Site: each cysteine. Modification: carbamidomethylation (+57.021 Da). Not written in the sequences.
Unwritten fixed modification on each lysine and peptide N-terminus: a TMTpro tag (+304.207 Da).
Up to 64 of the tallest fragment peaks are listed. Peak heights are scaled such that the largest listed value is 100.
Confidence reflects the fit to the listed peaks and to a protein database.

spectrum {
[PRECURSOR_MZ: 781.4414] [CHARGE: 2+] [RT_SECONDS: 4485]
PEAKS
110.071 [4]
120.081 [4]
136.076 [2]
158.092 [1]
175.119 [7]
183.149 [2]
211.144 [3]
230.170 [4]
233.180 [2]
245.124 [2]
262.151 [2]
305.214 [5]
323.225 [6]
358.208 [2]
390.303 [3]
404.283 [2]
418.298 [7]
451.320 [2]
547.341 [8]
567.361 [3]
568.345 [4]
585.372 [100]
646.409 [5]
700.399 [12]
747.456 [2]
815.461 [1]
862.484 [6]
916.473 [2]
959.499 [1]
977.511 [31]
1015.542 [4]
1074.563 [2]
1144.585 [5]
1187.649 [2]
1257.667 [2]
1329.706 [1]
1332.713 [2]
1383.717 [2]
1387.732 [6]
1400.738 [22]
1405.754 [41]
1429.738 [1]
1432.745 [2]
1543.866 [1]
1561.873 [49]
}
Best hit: LEVTDDPLLSR (confidence 99%)
Molecular formula: C62[13C]7H117N15[15N]2O23
Calculated monoisotopic mass: 1560.8684 Da
Share of listed intensity explained: 71%
Bonds covered: 10 of 10
Species: Rattus norvegicus
Measured neutral mass: 1560.868 Da
Ions assigned: y1-NH3 at 158.09, y1 at 175.12, int. PL-CO at 183.15, int. PL at 211.14, y2-NH3 at 245.12, y2 at 262.15, whole tag at 305.21, y3-NH3 at 358.21, a1 at 390.30, b1 at 418.30, b2 at 547.34, y5-H2O at 567.36, y5-NH3 at 568.35, y5 at 585.37, b3 at 646.41, y6 at 700.40, b4 at 747.46, b5 at 862.48, y8 at 916.47, b6-H2O at 959.50, b6 at 977.51, y9 at 1015.54, b7 at 1074.56, y10 at 1144.59, b8 at 1187.65, precursor at 1561.87

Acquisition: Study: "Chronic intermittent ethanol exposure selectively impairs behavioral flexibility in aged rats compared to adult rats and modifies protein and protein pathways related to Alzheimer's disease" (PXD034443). Origin (species): Rattus norvegicus. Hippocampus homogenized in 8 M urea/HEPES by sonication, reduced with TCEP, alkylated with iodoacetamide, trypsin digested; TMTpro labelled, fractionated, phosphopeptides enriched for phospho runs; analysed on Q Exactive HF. Recorded for this sample: material: hippocampus; time: young adult (8 weeks old at start); tmt mix: ethanol gavage and water gavage rats; fraction: 17. enzyme=trypsin. Source instrument: Q Exactive HF.